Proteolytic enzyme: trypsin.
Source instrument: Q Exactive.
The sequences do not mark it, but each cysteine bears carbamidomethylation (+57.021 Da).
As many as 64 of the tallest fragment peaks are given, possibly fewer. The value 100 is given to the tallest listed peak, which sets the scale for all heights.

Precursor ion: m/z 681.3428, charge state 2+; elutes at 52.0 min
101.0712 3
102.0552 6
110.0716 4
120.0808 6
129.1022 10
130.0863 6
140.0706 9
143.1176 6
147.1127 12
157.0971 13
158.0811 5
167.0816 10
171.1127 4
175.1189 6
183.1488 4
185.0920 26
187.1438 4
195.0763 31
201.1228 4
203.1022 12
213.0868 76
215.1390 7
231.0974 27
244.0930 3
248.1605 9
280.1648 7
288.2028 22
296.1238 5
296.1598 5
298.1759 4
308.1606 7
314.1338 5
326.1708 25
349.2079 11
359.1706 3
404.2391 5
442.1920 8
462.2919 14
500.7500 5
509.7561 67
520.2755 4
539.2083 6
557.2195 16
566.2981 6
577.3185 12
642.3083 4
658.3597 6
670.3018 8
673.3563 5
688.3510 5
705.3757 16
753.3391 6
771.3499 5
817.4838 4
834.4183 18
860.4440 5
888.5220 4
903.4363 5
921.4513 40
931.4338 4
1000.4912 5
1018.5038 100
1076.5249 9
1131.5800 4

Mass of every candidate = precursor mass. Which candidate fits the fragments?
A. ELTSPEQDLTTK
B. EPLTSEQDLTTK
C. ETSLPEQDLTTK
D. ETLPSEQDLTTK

D, peptide ETLPSEQDLTTK. Count the b and y ions that match: 9 for A, 8 for B, 10 for C and 13 for D.

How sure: 0.99
Peak identities: 101.0712 -> Q immonium, 102.0552 -> a1, 129.1022 -> y1-H2O, 130.0863 -> y1-NH3, 147.1127 -> y1, 157.0971 -> int PS-CO, 167.0816 -> int PS-H2O, 185.0920 -> int PS, 187.1438 -> int TL-CO, 203.1022 -> a2, 213.0868 -> b2-H2O, 215.1390 -> int TL, 231.0974 -> b2, 244.0930 -> int QD, 248.1605 -> y2, 280.1648 -> int LPS-H2O, 296.1238 -> int PSE-H2O, 298.1759 -> int LPS, 314.1338 -> int PSE, 326.1708 -> b3-H2O, 349.2079 -> y3, 442.1920 -> int PSEQ, 462.2919 -> y4, 500.7500 -> y9-H2O++, 509.7561 -> y9++, 557.2195 -> int PSEQD, 566.2981 -> y10++, 577.3185 -> y5, 670.3018 -> int PSEQDL, 688.3510 -> y6-NH3, 705.3757 -> y6, 834.4183 -> y7, 903.4363 -> y8-H2O, 921.4513 -> y8, 1000.4912 -> y9-H2O, 1018.5038 -> y9, 1131.5800 -> y10